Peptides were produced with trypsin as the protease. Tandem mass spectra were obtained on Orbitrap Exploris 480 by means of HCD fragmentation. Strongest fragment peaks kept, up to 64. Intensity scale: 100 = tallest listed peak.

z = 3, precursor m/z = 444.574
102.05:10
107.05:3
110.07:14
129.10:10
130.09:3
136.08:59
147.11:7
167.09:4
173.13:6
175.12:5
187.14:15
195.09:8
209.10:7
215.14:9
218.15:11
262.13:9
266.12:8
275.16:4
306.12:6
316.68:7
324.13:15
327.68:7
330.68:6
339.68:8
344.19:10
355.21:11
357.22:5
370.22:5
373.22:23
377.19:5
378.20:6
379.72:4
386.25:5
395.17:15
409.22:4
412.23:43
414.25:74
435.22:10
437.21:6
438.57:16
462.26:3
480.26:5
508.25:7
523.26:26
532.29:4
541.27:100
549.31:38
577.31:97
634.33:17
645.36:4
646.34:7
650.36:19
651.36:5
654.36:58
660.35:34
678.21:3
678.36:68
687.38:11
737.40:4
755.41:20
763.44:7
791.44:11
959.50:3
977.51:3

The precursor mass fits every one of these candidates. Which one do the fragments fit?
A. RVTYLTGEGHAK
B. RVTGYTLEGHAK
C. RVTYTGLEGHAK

Option B. Matched ions (b and y): 8 for A, 16 for B and 12 for C.

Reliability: confident
Fragment assignments:
y1 +K: 147.11
y2 +A: 218.15
y3 +H: 355.21
y4 +G: 412.23
y5 +E: 541.27
y6 +L: 654.36
y6^2: 327.68
y7 +T: 755.41
y7^2: 378.20
b3 +RVT: 357.22
b4 +G: 414.25
b5 +Y: 577.31
b6 +T: 678.36
b6^2: 339.68
b7 +L: 791.44
b9 +EG: 977.51
y1-H2O: 129.10
y1-NH3: 130.09
y5-H2O: 523.26
y5-H2O^2: 262.13
y7-H2O: 737.40
b6-H2O: 660.35
b6-H2O^2: 330.68
b9-H2O^2: 480.26
a4: 386.25
a5: 549.31
a6: 650.36
a7: 763.44
parent-H2O^3: 438.57
GH-CO internal: 167.09
TL-CO internal: 187.14
GH internal: 195.09
HA internal: 209.10
TL internal: 215.14
GHA internal: 266.12
EGH-H2O internal: 306.12
EGH internal: 324.13
EGHA internal: 395.17
GYTL internal: 435.22
LEGH internal: 437.21
imm(E): 102.05
imm(H): 110.07
imm(Y): 136.08